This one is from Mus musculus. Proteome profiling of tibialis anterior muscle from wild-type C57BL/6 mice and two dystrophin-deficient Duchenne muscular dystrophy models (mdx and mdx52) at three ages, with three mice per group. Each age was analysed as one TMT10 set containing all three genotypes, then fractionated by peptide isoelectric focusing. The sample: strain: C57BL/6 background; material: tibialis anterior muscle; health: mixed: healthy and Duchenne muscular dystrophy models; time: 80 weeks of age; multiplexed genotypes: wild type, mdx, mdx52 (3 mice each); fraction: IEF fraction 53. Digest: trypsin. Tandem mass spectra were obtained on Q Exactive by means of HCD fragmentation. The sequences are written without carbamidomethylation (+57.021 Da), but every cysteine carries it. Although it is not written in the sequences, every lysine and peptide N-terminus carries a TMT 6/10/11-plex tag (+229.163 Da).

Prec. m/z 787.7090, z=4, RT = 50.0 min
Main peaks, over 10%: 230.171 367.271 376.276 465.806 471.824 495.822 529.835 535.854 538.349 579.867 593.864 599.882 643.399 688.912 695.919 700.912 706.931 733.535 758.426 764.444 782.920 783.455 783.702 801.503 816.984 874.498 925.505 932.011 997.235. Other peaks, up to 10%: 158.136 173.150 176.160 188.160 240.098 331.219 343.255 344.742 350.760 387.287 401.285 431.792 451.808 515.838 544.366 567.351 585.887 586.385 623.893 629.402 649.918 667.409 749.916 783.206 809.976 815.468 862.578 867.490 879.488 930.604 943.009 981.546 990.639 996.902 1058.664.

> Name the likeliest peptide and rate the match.
TKLEQQVDDLEGSLE[Methyl]QEKK
Confidence in the match: 90%

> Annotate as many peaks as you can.
230.171: whole tag | 331.219: b(1) | 344.742: b(2)^2 | 367.271: y(2)^2 | 376.276: y(1) | 401.285: b(3)^2 | 431.792: y(3)^2 | 465.806: b(4)^2 | 495.822: y(4)^2 | 529.835: b(5)^2 | 567.351: y(5)^2 | 593.864: b(6)^2 | 623.893: y(6)^2 | 643.399: b(7)^2 | 667.409: y(7)^2 | 695.919: y(8)^2 | 700.912: b(8)^2 | 733.535: y(2) | 749.916: b(9)-NH3^2 | 758.426: b(9)^2 | 783.206: p-H2O^4 | 783.455: p-NH3^4 | 783.702: p-NH3^4+i | 816.984: y(10)^2 | 862.578: y(3) | 874.498: y(11)^2 | 879.488: b(11)^2 | 930.604: b(4) | 932.011: y(12)^2 | 943.009: b(13)-NH3^2 | 981.546: y(13)^2 | 990.639: y(4) | 1058.664: b(5)

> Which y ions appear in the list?
y1, y2, y3, y4, y5, y6, y7, y8, y10, y11, y12 and y13.